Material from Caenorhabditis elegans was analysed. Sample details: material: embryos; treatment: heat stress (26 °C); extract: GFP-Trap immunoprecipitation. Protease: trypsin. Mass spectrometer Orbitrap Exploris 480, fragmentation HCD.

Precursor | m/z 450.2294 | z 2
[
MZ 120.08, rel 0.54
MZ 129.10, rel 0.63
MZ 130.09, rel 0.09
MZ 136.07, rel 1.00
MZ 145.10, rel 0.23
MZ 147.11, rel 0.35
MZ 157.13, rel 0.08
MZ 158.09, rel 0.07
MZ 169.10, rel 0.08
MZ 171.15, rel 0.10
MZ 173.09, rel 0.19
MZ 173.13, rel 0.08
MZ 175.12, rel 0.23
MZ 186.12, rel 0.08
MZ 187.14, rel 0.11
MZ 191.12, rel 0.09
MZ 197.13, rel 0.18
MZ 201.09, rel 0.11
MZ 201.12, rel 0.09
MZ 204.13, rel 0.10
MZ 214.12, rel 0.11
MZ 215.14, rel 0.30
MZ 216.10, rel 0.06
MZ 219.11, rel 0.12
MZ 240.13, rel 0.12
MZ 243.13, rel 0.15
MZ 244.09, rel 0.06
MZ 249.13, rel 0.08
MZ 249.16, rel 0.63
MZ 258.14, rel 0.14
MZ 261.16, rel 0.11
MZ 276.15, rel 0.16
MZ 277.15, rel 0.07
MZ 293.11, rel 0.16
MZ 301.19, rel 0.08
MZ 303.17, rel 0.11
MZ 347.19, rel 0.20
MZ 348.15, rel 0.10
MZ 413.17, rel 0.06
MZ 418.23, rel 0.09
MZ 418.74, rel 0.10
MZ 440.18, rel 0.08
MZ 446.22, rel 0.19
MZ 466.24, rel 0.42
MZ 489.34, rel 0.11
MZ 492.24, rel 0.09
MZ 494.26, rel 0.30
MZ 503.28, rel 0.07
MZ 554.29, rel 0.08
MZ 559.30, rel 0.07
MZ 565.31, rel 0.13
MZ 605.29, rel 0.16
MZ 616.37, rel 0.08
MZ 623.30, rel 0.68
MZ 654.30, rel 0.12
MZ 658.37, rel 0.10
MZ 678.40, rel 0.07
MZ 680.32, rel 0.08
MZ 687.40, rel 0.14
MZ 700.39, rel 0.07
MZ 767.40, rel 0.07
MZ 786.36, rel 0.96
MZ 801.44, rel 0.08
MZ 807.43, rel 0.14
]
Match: IYEFAEK [secure]
Formula: C43H62N8O13
Theoretical neutral mass: 898.4436 Da
Mass error: +0.7 ppm
Intensity explained: 58%
Backbone bonds with an ion: 6 of 6
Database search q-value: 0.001
Protein match: ANK_REP_REGION domain-containing protein (CELE_F22G12.4, O45398)
Protein positions: 170-176
Neutral mass: 898.444 Da
Order not shown by the fragments: none
Peak identities: 120.08 = Imm-F | 129.10 = y1-H2O | 130.09 = y1-NH3 | 136.07 = Imm-Y | 147.11 = y1 | 173.09 = int AE-CO | 191.12 = int FA-CO | 201.09 = int AE | 219.11 = int FA | 249.16 = a2 | 258.14 = y2-H2O | 276.15 = y2 | 277.15 = b2 | 293.11 = int YE | 347.19 = y3 | 348.15 = int EFA | 440.18 = int YEF | 494.26 = y4 | 605.29 = y5-H2O | 623.30 = y5 | 786.36 = y6